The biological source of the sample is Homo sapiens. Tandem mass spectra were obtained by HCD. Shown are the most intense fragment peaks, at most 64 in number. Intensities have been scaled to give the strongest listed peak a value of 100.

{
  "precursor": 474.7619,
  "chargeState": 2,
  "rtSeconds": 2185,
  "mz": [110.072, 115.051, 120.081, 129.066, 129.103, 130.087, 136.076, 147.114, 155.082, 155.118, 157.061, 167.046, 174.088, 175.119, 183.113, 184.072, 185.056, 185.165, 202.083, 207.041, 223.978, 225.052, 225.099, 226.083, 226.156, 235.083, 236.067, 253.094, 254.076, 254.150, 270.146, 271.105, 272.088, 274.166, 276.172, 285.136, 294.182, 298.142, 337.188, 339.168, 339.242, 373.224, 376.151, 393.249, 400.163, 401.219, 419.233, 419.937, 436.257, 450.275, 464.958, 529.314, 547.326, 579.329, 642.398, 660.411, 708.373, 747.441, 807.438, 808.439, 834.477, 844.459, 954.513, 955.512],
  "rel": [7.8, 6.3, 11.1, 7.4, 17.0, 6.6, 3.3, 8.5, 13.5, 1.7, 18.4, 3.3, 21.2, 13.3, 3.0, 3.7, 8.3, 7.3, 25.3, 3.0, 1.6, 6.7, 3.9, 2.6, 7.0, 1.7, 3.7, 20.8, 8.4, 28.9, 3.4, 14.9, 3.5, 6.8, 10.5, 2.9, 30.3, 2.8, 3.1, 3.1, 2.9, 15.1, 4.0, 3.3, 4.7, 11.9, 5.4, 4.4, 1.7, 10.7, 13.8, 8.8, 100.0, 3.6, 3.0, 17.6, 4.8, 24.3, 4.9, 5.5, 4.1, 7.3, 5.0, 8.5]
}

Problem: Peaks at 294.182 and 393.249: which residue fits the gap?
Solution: Observed 99.067, residue mass 99.068, matched to valine (V).

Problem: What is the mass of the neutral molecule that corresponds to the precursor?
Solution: It is 947.509 Da, since (m/z − 1.00728) × 2 gives that value.

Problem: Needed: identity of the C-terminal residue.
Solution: Lysine, symbol K.

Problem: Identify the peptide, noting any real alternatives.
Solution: NSSLPGVFK - 0.99

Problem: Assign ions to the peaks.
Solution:
147.114  y1+
294.182  y2+
393.249  y3+
450.275  y4+
547.326  y5+
274.166  y5++
660.411  y6+
747.441  y7+
834.477  y8+
202.083  b2+
129.103  y1-H2O+
130.087  y1-NH3+
276.172  y2-H2O+
184.072  b2-H2O+
185.056  b2-NH3+
271.105  b3-H2O+
272.088  b3-NH3+
174.088  a2+
155.082  internal PG
254.150  internal PGV
401.219  internal PGVF
120.081  Imm-F